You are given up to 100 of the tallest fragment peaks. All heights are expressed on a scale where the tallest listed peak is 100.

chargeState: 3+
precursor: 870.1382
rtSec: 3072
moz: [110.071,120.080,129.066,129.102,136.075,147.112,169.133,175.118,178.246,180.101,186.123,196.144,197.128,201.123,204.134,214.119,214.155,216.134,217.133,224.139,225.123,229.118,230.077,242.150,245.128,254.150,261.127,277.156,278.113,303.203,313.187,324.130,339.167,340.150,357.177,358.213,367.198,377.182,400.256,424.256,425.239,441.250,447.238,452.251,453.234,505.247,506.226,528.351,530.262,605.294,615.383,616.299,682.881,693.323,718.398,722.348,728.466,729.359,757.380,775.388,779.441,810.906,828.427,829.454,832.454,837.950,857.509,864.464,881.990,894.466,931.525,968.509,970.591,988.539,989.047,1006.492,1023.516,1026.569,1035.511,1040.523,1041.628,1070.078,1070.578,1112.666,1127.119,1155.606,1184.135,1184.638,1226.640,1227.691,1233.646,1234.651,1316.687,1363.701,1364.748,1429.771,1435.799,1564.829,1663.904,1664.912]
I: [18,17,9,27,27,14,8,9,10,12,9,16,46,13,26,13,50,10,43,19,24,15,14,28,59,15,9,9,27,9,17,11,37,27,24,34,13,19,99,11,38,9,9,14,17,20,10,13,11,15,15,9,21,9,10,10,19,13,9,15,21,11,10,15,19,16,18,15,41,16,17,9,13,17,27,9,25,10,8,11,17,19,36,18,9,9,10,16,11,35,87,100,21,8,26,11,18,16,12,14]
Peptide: QLDIYNVVVEAHDAALELSKPGVK (confidence 98%)
Modified residues: none; Elemental formula: C117H190N30O37; Theoretical neutral mass: 2607.3908 Da; Precursor mass error: +0.7 ppm; Observed mass: 2607.393 Da; Residues whose order the peaks leave open: Q1-L2, G22-V23
Explained peaks: 110.071: H immonium, 129.102: y1-18, 136.075: Y immonium, 147.112: y1, 186.123: internal-NV-28, 201.123: internal-LS, 214.119: internal-NV, 214.155: a2, 216.134: internal-SK, 224.139: b2-18, 225.123: b2-17, 229.118: internal-LD, 242.150: b2, 254.150: internal-PGV, 277.156: internal-IY, 278.113: internal-YN, 303.203: y3, 313.187: internal-NVV, 324.130: internal-AHD, 339.167: b3-18, 340.150: b3-17, 357.177: b3, 377.182: internal-YNV, 400.256: y4, 452.251: b4-18, 453.234: b4-17, 506.226: internal-DIYN, 528.351: y5, 615.383: y6, 616.299: b5-17, 682.881: y13^2+, 718.398: y14^2+, 728.466: y7, 729.359: b6-18, 775.388: b14-18^2+, 810.906: b15-18^2+, 828.427: b7-18, 832.454: y16^2+, 857.509: y8, 864.464: prec-17^3+, 881.990: y17^2+, 931.525: y18^2+, 970.591: y9, 988.539: y19^2+, 989.047: y19^2+ iso1, 1026.569: b9-18, 1041.628: y10, 1070.078: y20^2+, 1070.578: y20^2+ iso1, 1112.666: y11, 1155.606: b10-18, 1184.135: y22^2+, 1184.638: y22^2+ iso1, 1226.640: b11-18, 1227.691: y12, 1363.701: b12-18, 1364.748: y13, 1435.799: y14, 1564.829: y15, 1663.904: y16, 1664.912: y16 iso1

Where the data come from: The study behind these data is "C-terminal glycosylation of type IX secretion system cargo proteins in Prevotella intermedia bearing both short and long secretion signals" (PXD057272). The sample is from Prevotella intermedia ATCC 25611 = DSM 20706. The study characterises C-terminal glycosylation and signal cleavage of type IX secretion system cargo proteins in Prevotella intermedia, which carry short or long C-terminal signal domains. Membrane and outer membrane vesicle fractions were partially deglycosylated, separated by SDS-PAGE into gel segments and analysed by LC-MS/MS; culture fluid proteins below 10 kDa were analysed to locate cleavage sites. Experimental condition: strain: ATCC 25611; medium: brain-heart infusion and tryptic soy broth with hemin, vitamin K and cysteine; time: 24 h growth. The enzyme used for digestion was trypsin. The instrument in this experiment was Orbitrap Fusion Lumos.